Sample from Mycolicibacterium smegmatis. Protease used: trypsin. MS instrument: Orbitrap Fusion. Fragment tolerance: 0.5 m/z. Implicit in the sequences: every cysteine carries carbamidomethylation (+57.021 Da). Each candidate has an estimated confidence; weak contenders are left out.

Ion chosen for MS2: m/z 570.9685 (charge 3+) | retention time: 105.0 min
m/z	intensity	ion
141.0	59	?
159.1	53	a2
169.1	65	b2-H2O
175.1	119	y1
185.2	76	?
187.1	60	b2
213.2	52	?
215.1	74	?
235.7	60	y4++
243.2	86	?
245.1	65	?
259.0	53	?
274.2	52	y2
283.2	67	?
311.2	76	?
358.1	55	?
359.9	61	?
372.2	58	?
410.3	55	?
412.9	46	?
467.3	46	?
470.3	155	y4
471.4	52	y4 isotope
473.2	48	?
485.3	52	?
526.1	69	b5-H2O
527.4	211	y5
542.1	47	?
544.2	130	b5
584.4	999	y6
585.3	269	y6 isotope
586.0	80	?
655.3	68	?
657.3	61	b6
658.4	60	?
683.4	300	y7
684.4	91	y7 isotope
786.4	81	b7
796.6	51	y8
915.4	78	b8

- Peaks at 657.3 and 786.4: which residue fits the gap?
  Spacing 129.1 -> glutamate (E), residue mass 129.0.

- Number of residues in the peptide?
  A total of 16 residues.

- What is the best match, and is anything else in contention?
  ADDELLEELVGGPVVR
Estimated probability: 99%